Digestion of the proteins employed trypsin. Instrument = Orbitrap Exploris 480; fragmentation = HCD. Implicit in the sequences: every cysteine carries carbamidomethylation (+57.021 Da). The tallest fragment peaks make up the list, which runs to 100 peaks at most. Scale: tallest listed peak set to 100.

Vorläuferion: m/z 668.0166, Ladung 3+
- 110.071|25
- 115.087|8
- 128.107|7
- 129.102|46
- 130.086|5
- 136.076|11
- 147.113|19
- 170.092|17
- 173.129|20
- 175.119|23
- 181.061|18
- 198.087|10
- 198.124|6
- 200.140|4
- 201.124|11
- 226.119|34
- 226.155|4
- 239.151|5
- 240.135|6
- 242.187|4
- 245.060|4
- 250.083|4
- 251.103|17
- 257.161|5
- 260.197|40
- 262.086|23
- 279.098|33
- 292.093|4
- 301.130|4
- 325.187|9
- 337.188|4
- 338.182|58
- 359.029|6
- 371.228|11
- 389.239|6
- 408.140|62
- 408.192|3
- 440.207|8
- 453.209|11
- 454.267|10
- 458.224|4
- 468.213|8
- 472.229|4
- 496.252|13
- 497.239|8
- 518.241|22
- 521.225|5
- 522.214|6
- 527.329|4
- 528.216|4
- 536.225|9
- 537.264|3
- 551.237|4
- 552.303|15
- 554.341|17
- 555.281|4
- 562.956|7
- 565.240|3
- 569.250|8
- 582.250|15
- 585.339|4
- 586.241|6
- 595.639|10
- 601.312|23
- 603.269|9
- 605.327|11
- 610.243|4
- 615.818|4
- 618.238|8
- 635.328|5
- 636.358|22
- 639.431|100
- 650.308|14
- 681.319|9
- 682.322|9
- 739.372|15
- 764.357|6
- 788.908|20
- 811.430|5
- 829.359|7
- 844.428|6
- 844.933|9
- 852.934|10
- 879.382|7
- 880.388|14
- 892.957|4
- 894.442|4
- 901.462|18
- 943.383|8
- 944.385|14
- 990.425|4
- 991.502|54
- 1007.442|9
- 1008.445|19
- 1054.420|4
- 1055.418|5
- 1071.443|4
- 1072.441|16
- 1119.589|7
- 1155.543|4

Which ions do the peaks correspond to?
175.119 = y1 | 636.358 = y5 | 894.442 = y7 | 991.502 = y8 | 496.252 = y8^2 | 1119.589 = y9 | 739.372 = y12^2 | 788.908 = y13^2 | 852.934 = y14^2 | 901.462 = y15^2 | 601.312 = y15^3 | 201.124 = b2 | 257.161 = y2-NH3 | 615.818 = y10-NH3^2 | 844.428 = y14-NH3^2 | 892.957 = y15-NH3^2 | 173.129 = a2 | 325.187 = int. PQV | 458.224 = int. QVTE | 555.281 = int. PQVTE | 110.071 = imm. H | 844.933 = y14-NH3^2+i

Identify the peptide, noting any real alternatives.
#1 VTPQVTEQKPEEPQHVR (0.99)